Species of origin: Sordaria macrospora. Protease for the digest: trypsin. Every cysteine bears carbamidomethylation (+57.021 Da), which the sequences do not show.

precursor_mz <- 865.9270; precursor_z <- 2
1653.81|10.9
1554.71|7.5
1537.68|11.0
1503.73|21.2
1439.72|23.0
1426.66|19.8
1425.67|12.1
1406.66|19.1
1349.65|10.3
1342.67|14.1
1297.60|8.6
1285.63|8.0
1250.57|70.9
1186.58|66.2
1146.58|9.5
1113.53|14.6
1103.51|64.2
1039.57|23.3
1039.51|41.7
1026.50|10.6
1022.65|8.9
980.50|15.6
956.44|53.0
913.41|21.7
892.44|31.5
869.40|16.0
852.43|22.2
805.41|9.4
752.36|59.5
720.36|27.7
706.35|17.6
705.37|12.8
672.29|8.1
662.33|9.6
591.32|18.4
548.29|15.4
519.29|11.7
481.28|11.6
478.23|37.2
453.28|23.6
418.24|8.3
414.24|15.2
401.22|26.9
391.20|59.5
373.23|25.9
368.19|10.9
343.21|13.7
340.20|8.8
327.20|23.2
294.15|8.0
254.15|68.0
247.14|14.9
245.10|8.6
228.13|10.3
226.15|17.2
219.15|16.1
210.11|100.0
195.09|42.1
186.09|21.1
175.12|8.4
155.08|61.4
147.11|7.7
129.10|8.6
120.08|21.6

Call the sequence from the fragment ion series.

The uncharged mass of the precursor at m/z 865.9270 (2+) is 1729.839 Da.

With water plus a proton (19.018) as the starting point, the y ladder from the C-terminus reads:
y1 147.11: +128.09 = K
y2 294.15: +147.04 = M(+15.99)
y3 391.20: +97.05 = P
y4 478.23: +87.03 = S
y5 591.32: +113.09 = L/I
y6 706.35: +115.03 = D
y7 869.40: +163.05 = Y
y8 956.44: +87.04 = S
y9 1103.51: +147.07 = F
y10 1250.57: +147.06 = F
y11 1349.65: +99.08 = V
y12 1406.66: +57.01 = G
y13 1503.73: +97.07 = P
Beyond the last y ion, up to the whole peptide (MH+): 227.12 = tentatively L/I + N, or Q + V, order unknown

Stepping through the b ions from the N-terminus, beginning from a proton (1.007):
b 228.13: +227.12 = tentatively A + R, or L/I + N, or Q + V, order unknown
b 481.28: +253.15 = tentatively P + R, order unknown

Sequence with mass gaps: [gap 227.12]PGVFFSYDLSPM[Oxidation]K. Mass does not tell L from I, so L stands for either.

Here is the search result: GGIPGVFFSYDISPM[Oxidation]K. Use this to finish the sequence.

227.12 Da is GGI, whose residues add up to 227.127.
Calculated mass 1729.839 Da; observed 1729.839 Da.

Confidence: near certain, 99%
Ions assigned:
y1-H2O 129.10
y1 147.11
b3 228.13
int. PGV 254.15
y2 294.15
y3-CH4SO 327.20
y3 391.20
int. PGVF 401.22
y4-CH4SO 414.24
a6 453.28
y4 478.23
b6 481.28
int. PGVFF 548.29
y5 591.32
y6 706.35
y13-CH4SO++ 720.36
y13++ 752.36
y7-CH4SO 805.41
y7 869.40
y8-CH4SO 892.44
y8 956.44
y9-CH4SO 1039.51
y9 1103.51
y10-CH4SO 1186.58
y10 1250.57
y12-CH4SO 1342.67
y11 1349.65
y12 1406.66
y13-CH4SO 1439.72
y13 1503.73